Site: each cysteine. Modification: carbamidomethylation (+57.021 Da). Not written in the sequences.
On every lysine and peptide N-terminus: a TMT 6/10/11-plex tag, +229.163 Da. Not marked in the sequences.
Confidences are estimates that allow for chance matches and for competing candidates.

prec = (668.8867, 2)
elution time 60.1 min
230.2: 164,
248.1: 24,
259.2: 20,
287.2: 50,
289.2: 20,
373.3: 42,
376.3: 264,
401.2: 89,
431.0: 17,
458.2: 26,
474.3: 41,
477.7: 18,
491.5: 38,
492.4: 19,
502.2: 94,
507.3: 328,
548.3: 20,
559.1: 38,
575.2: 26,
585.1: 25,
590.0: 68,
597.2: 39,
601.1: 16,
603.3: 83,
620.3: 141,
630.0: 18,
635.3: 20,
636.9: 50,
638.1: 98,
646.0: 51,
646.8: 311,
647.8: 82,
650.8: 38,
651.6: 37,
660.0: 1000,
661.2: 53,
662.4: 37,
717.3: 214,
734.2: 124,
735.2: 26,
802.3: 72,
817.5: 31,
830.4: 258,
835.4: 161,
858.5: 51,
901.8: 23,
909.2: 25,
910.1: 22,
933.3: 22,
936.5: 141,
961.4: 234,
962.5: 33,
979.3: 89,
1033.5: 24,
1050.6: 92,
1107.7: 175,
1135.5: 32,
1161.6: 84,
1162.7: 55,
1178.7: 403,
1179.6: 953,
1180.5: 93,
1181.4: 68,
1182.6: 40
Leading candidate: GNTTNIMK
Match probability: 99%
Next best: none
Modifications: only the fixed ones | Monoisotopic mass: 1335.7586 Da | Precursor mass error: +0.2 ppm | Explained intensity: 50% | Protein match: Membrane carrier 1 (PAPYR_10343, B0F463) | Species: Paratrimastix pyriformis | Observed mass: 1335.759 Da | Order not shown by the fragments: none
Annotated peaks:
230.2: 164 [none],
248.1: 24 [none],
259.2: 20 [a1],
287.2: 50 [b1],
289.2: 20 [none],
373.3: 42 [a2],
376.3: 264 [y1],
401.2: 89 [b2],
431.0: 17 [none],
458.2: 26 [none],
474.3: 41 [a3],
477.7: 18 [none],
491.5: 38 [none],
492.4: 19 [none],
502.2: 94 [b3],
507.3: 328 [y2],
548.3: 20 [none],
559.1: 38 [none],
575.2: 26 [a4],
585.1: 25 [none],
590.0: 68 [none],
597.2: 39 [none],
601.1: 16 [none],
603.3: 83 [b4],
620.3: 141 [y3],
630.0: 18 [none],
635.3: 20 [none],
636.9: 50 [none],
638.1: 98 [none],
646.0: 51 [none],
646.8: 311 [none],
647.8: 82 [none],
650.8: 38 [none],
651.6: 37 [none],
660.0: 1000 [parent-H2O++],
661.2: 53 [none],
662.4: 37 [none],
717.3: 214 [b5],
734.2: 124 [y4],
735.2: 26 [y4 iso1],
802.3: 72 [none],
817.5: 31 [y5-H2O],
830.4: 258 [b6],
835.4: 161 [y5],
858.5: 51 [none],
901.8: 23 [none],
909.2: 25 [none],
910.1: 22 [none],
933.3: 22 [none],
936.5: 141 [y6],
961.4: 234 [b7],
962.5: 33 [b7 iso1],
979.3: 89 [none],
1033.5: 24 [y7-NH3],
1050.6: 92 [y7],
1107.7: 175 [none],
1135.5: 32 [none],
1161.6: 84 [none],
1162.7: 55 [none],
1178.7: 403 [none],
1179.6: 953 [none],
1180.5: 93 [none],
1181.4: 68 [none],
1182.6: 40 [none]

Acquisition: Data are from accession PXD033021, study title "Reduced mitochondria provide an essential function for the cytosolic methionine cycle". The sample comes from Paratrimastix pyriformis. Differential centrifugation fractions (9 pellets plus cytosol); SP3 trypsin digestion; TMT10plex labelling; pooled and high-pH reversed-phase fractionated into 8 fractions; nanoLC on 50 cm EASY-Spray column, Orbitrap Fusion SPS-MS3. Conditions of this sample: material: cells; tmt channels: differential centrifugation subcellular fractions (LOPIT). Protease: trypsin. Instrument and fragmentation method: Orbitrap Fusion, CID. MS2 resolution: low (0.5 m/z tolerance).